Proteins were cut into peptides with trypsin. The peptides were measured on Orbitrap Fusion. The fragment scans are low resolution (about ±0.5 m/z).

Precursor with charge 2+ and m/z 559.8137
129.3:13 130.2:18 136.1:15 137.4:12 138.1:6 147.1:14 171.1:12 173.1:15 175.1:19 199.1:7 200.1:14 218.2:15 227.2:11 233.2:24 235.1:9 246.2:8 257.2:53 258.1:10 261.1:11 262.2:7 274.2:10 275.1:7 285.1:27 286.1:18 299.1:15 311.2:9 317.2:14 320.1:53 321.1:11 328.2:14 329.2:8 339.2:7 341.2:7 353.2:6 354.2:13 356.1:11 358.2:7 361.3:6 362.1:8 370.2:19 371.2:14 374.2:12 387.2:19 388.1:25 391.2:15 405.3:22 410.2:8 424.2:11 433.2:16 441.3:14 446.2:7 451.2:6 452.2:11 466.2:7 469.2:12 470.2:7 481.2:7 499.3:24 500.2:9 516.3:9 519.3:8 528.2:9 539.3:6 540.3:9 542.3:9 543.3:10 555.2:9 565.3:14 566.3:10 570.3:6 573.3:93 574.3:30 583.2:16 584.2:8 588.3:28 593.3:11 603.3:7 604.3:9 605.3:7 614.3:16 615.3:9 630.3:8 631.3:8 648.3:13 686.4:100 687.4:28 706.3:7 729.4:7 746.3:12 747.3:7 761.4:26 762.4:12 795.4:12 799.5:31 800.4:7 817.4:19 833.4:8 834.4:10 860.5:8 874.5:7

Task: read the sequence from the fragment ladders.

Precursor m/z 559.8137 at 2+ works out to 1117.613 Da neutral mass.

In the y series, reading runs from the C-terminus and begins at water plus a proton (19.018):
y1 147.1: +128.1 = K/Q
y2 218.2: +71.1 = A
y3 317.2: +99.0 = V
y4 388.1: +70.9 = A
y5 516.3: +128.2 = K/Q
y6 573.3: +57.0 = G
y7 686.4: +113.1 = L/I
y8 799.5: +113.1 = L/I
MH+ exceeds the last y ion by 319.1, corresponding to a mass that would fit R + Y

b-ion series, N-terminus onward, starting at 1.007 (a proton):
b2 173.1: +172.1 = a mass that would fit A + T, or D + G
b3 320.1: +147.0 = F
b4 433.2: +113.1 = L/I
b6 603.3: +170.1 = a mass that would fit A + V, or G + L/I

Putting the steps together: [gap 172.1]FLLG(K/Q)AVA(K/Q). This is not a full sequence. I and L are not distinguished.

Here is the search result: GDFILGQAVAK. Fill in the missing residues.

172.1 Da is GD, whose residues add up to 172.048.
Total: 1117.613 Da calculated, 1117.613 Da from the precursor.

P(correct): 0.99
Fragment annotation: 147.1 is y(1), 173.1 is b(2), 200.1 is y(2)-H2O, 218.2 is y(2), 299.1 is y(3)-H2O, 317.2 is y(3), 320.1 is b(3), 370.2 is y(4)-H2O, 388.1 is y(4), 433.2 is b(4), 499.3 is y(5)-NH3, 500.2 is y(5)-NH3 13C, 516.3 is y(5), 528.2 is b(5)-H2O, 573.3 is y(6), 574.3 is y(6) 13C, 603.3 is b(6), 686.4 is y(7), 687.4 is y(7) 13C, 799.5 is y(8), 800.4 is y(8) 13C